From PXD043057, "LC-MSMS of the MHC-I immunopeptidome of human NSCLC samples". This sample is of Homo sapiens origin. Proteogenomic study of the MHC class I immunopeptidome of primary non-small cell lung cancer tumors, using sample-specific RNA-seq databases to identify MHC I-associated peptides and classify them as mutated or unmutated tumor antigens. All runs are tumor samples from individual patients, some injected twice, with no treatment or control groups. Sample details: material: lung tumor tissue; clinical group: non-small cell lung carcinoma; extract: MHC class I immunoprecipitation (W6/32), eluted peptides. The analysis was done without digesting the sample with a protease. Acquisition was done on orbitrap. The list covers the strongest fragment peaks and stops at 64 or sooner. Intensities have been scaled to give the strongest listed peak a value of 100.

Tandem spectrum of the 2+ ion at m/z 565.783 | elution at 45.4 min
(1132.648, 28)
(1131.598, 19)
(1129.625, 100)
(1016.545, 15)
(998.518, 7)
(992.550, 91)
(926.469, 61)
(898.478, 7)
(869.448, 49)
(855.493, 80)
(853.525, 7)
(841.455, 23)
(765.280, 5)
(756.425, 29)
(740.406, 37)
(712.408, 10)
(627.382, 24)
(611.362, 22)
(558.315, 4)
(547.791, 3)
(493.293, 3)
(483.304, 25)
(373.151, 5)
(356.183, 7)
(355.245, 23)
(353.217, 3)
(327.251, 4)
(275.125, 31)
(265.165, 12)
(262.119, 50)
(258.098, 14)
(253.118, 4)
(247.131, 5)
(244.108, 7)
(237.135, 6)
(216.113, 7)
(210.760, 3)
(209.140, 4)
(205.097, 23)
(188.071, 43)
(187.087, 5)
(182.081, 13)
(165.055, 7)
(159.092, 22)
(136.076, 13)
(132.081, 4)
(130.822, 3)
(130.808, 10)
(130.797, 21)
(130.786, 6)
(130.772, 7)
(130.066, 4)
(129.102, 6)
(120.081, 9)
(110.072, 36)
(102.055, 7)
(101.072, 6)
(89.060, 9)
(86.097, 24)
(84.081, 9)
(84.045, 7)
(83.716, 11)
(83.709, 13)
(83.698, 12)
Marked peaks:
  926.469 b8
  262.119 y2
  869.448 b7
  740.406 b6
  483.304 b4
  355.245 b3
  841.455 a7
  205.097 y1
  611.362 b5
  159.092 imm(W)
  712.408 a6
  84.045 imm(E-H2O)
  102.055 imm(E)
  898.478 a8
  244.108 y2-H2O
  101.072 imm(Q)
  373.151 y3-H2O
  187.087 y1-H2O
  327.251 a3
Suggested sequence: RVVQQEEGW (prob. 99%)
Modified residues: none | Calculated monoisotopic mass: 1129.5516 Da | Intensity explained: 34% | Measured neutral mass: 1129.551 Da